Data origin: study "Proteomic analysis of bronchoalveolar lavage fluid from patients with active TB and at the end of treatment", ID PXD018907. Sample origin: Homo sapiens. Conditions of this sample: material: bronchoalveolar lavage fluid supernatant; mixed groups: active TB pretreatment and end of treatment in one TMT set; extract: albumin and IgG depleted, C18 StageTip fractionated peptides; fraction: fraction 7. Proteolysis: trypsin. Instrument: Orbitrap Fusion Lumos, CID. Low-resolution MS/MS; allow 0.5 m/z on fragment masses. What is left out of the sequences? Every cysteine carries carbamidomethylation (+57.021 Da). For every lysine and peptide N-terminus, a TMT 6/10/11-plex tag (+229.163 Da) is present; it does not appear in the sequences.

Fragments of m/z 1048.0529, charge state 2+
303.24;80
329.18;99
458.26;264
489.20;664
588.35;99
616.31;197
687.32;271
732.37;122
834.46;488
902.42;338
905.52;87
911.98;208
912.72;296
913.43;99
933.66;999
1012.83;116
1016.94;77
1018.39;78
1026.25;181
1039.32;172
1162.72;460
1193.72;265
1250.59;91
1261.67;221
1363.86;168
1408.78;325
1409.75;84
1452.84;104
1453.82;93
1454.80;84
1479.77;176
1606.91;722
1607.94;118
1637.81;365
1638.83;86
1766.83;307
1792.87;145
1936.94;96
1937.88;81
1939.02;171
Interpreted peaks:
b7	933.66
b13	1606.91
y4	489.20
b6	834.46
y10	1162.72
y15	1637.81
y8	902.42
y12	1408.78
y16	1766.83
b5	687.32
b9	1193.72
b2	458.26
y11	1261.67
b4	616.31
y13	1479.77
parent-H2O 2+	1039.32
b11	1363.86
b15	1792.87
y6	732.37
b13 13C	1607.94
b1	329.18
a4	588.35
b10	1250.59
a7	905.52
y15 13C	1638.83
y12 13C	1409.75
y2	303.24
Putative peptide: VEGTAFVIFGIQDGEQR
Confidence in the match: 99%
Chemical formula: C91[13C]4H148N23[15N]O29 | Calculated monoisotopic mass: 2094.0949 Da | Precursor mass error: -1.7 ppm | Bond coverage: 11 of 16 | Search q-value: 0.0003 | Source protein: Complement C3 (C3, P01024) | Residues: 265-281 | Species: Homo sapiens